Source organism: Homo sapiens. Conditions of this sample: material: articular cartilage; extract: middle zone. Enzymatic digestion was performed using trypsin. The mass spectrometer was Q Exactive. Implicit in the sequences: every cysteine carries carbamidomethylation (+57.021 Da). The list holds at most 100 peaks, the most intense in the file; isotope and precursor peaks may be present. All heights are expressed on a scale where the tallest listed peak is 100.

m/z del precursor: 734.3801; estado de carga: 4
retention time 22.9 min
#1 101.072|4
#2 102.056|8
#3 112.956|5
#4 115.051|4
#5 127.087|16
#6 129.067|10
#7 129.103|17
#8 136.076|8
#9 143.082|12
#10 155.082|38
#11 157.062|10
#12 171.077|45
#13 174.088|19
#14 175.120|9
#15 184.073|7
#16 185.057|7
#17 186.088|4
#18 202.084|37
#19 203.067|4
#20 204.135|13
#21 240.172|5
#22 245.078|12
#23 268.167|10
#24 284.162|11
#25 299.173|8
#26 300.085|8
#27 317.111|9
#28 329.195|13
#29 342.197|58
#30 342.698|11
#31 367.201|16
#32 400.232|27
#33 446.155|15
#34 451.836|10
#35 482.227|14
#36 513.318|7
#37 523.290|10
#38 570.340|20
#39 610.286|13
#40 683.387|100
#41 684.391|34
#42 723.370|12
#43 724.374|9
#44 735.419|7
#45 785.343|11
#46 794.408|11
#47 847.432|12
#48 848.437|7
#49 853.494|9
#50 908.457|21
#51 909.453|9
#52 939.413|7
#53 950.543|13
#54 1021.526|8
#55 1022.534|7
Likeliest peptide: GPTGPIGPP[Oxidation]GPAGQP[Oxidation]GDKGEGGAPGLP[Oxidation]GIAGPR
Reliability: very low, 30%
Peaks accounted for:
101.072 → Q immonium
102.056 → E immonium
115.051 → internal GG
127.087 → a2
129.067 → internal AG
143.082 → internal P[Oxidation]G-28
155.082 → b2
171.077 → internal P[Oxidation]G
175.120 → y1
186.088 → internal GQ
268.167 → internal GPI
284.162 → internal GLP[Oxidation]
299.173 → internal GIAG
329.195 → y3
342.197 → y7^2
342.698 → y7^2 M+1
400.232 → y4
513.318 → y5
523.290 → b6
570.340 → y6
683.387 → y7
684.391 → y7 M+1
847.432 → b10
848.437 → b10 M+1
853.494 → y9
950.543 → y10